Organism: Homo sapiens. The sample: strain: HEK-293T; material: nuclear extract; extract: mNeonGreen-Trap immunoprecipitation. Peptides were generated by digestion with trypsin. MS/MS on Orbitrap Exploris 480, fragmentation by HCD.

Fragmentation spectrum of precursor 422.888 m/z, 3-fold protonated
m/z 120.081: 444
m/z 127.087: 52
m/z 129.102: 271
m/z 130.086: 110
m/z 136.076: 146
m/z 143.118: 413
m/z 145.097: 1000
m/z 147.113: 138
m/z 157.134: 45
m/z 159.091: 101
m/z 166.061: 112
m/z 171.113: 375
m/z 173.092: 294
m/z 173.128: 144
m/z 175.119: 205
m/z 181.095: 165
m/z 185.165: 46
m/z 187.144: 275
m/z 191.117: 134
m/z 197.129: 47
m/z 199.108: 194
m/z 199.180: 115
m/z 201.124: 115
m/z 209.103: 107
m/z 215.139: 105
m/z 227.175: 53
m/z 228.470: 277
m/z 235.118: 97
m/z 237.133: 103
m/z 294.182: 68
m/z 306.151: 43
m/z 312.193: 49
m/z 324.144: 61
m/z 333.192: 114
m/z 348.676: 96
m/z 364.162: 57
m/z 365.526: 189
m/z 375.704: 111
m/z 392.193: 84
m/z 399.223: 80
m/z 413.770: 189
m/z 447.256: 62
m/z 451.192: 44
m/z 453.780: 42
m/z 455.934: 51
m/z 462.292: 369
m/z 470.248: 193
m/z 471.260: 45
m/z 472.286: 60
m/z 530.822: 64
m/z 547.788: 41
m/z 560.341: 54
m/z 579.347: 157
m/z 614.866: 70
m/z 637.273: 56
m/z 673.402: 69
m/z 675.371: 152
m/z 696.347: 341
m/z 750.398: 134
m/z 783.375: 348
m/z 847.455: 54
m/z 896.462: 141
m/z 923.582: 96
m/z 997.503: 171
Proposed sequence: TAPTLSPEHWK (99%)
Chemical formula: C58H87N15O17
Bond coverage: 8 of 10
Observed mass: 1265.642 Da
Peak annotations: 129.102 (y1-H2O), 130.086 (y1-NH3), 145.097 (a2), 147.113 (y1), 159.091 (Imm-W), 173.092 (b2), 294.182 (internal PTL-H2O), 312.193 (internal PTL), 333.192 (y2), 348.676 (y5²⁺), 364.162 (internal PEH), 365.526 (y9³⁺), 392.193 (y6²⁺), 399.223 (internal PTLS), 451.192 (internal SPEH), 470.248 (y3), 547.788 (y9²⁺), 696.347 (y5), 783.375 (y6), 896.462 (y7), 997.503 (y8)